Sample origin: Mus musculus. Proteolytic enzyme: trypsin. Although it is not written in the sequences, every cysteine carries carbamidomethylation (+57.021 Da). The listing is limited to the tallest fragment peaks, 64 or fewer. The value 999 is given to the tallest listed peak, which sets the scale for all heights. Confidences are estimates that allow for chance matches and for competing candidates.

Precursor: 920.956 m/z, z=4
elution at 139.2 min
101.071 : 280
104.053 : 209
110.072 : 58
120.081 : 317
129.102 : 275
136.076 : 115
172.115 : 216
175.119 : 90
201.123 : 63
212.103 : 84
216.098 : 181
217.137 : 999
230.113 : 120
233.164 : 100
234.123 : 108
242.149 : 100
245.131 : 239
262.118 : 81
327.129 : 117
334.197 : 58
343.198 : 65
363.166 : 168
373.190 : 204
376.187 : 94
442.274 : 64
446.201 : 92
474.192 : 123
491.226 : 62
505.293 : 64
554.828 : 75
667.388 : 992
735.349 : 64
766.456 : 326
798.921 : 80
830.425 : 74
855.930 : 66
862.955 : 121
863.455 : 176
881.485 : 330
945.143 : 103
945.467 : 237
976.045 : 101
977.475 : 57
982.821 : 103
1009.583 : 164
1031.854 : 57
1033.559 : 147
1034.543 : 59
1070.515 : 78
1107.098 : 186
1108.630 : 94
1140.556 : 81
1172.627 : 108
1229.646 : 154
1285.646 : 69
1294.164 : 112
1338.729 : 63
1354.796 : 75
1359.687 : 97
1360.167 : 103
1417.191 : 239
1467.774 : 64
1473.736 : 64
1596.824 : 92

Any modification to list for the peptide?
No modifications to list.

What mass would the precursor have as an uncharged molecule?
3679.795 Da, found by subtracting 1.00728 from the m/z and multiplying the difference by 4.

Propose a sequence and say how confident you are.
MIQTNFIDMENMFDLLKEETEVKDVPGAGPLR
How sure: 99%
Other contenders: none in contention

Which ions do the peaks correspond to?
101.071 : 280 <Imm-Q>
104.053 : 209 <Imm-M>
110.072 : 58 <n/a>
120.081 : 317 <Imm-F>
129.102 : 275 <n/a>
136.076 : 115 <n/a>
172.115 : 216 <n/a>
175.119 : 90 <y1>
201.123 : 63 <n/a>
212.103 : 84 <QT-H2O internal>
216.098 : 181 <TN internal>
217.137 : 999 <a2>
230.113 : 120 <QT internal>
233.164 : 100 <n/a>
234.123 : 108 <NF-CO internal>
242.149 : 100 <IQ internal>
245.131 : 239 <b2>
262.118 : 81 <NF internal>
327.129 : 117 <n/a>
334.197 : 58 <y7++>
343.198 : 65 <IQT internal>
363.166 : 168 <TNF internal>
373.190 : 204 <b3>
376.187 : 94 <FID internal>
442.274 : 64 <y4>
446.201 : 92 <n/a>
474.192 : 123 <n/a>
491.226 : 62 <QTNF internal>
505.293 : 64 <y10++>
554.828 : 75 <y11++>
667.388 : 992 <y7>
735.349 : 64 <b6>
766.456 : 326 <y8>
798.921 : 80 <y15++>
830.425 : 74 <b7-H2O>
855.930 : 66 <n/a>
862.955 : 121 <y16++>
863.455 : 176 <y16++ 13C>
881.485 : 330 <y9>
945.143 : 103 <y25+++>
945.467 : 237 <n/a>
976.045 : 101 <y18++>
977.475 : 57 <n/a>
982.821 : 103 <y26+++>
1009.583 : 164 <y10>
1031.854 : 57 <y27+++>
1033.559 : 147 <y19++>
1034.543 : 59 <n/a>
1070.515 : 78 <n/a>
1107.098 : 186 <y20++>
1108.630 : 94 <y11>
1140.556 : 81 <n/a>
1172.627 : 108 <y21++>
1229.646 : 154 <y22++>
1285.646 : 69 <y23-NH3++>
1294.164 : 112 <y23++>
1338.729 : 63 <y13>
1354.796 : 75 <n/a>
1359.687 : 97 <y24++>
1360.167 : 103 <n/a>
1417.191 : 239 <y25++>
1467.774 : 64 <y14>
1473.736 : 64 <y26++>
1596.824 : 92 <y15>

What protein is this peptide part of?
ATP-binding cassette sub-family B member 6 (Abcb6, Q9DC29), residues 553 to 584.

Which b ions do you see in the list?
b2, b3 and b6.

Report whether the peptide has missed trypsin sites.
Yes; the enzyme missed 2, after K17 and K23.